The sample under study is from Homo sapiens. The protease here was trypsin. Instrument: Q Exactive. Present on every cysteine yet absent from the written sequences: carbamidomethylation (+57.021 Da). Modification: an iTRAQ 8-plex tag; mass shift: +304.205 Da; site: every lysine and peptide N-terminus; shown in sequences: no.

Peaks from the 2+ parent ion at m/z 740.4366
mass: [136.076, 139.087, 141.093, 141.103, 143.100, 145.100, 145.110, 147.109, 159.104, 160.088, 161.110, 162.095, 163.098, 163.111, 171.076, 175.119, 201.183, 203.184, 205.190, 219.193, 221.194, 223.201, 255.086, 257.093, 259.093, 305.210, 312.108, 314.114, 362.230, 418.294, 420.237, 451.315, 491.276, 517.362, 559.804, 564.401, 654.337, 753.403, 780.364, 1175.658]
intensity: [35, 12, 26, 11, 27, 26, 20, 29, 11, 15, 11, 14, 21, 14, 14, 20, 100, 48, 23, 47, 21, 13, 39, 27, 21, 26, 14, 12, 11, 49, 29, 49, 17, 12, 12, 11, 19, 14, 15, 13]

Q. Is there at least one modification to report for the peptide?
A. No modifications to list.

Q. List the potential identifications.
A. DAYVYLK
Confidence: 0.98
Alternative assignments: none found

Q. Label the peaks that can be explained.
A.
y1: 451.32
y2: 564.40
b1: 420.24
b2: 491.28
b3: 654.34
b4: 753.40
imm. Y: 136.08
cleaved tag: 305.21

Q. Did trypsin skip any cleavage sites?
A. Count: 0.

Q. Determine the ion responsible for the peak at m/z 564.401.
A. The identity of the m/z 564.401 peak is y2: the last 2 residues (LK), charge 1+.

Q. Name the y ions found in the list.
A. y1 and y2.